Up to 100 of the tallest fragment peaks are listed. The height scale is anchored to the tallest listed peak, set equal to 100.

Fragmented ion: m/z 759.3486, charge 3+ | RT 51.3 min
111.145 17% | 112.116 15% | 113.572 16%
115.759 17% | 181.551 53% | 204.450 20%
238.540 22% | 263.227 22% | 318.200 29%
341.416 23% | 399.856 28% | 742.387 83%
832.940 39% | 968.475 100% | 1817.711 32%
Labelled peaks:
y8+ 742.39
y10+ 968.48
Best match: SAM[+15.9949]DSPVPASMFAPEPSSPGAAR
Reliability: less likely, 30%
Other contenders: SAMDSPVPASM[+15.9949]FAPEPSSPGAAR - less likely, 30%; something unlisted - about even, 40%
Measured neutral mass: 2275.024 Da

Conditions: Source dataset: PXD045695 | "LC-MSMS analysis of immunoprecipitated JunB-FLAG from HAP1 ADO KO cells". The sample was taken from Homo sapiens. Conditions of this sample: strain: HAP1; material: cells; genotype: ADO knockout, transfected with JUNB-FLAG plasmid; health: chronic myelogenous leukemia derived cell line; treatment: non-targeting control siRNA; dose: 25 nM siRNA; medium: IMDM; extract: JUNB-FLAG immunoprecipitation (Flag-Trap), Arg-C digest. Recorded with HCD fragmentation (instrument: Orbitrap Eclipse).